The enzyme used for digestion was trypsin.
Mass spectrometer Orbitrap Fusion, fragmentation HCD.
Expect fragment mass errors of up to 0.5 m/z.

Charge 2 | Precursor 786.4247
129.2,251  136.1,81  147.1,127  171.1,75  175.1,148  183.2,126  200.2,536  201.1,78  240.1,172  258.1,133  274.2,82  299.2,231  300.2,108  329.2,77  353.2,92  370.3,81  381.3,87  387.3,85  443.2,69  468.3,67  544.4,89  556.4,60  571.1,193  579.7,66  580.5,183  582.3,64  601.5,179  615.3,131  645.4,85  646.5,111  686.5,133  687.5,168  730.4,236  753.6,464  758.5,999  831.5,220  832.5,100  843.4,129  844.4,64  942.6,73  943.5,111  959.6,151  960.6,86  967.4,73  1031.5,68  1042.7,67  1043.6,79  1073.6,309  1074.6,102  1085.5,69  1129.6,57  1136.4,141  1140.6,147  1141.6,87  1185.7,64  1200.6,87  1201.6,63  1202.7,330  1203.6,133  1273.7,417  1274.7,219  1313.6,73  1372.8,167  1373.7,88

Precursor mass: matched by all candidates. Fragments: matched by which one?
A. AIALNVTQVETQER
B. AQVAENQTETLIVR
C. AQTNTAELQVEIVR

The peptide is AQVAENQTETLIVR (B).

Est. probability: 99%
Peak labels:
- 175.1: y1 +R
- 274.2: y2 +V
- 387.3: y3 +I
- 601.5: y5 +TL
- 730.4: y6 +E
- 831.5: y7 +T
- 959.6: y8 +Q
- 1073.6: y9 +N
- 1202.7: y10 +E
- 1273.7: y11 +A
- 1372.8: y12 +V
- 200.2: b2 +AQ
- 299.2: b3 +V
- 370.3: b4 +A
- 942.6: y8-NH3
- 183.2: b2-NH3
- 353.2: b4-NH3
- 832.5: y7 13C
- 960.6: y8 13C
- 1074.6: y9 13C
- 1203.6: y10 13C
- 1274.7: y11 13C
- 1373.7: y12 13C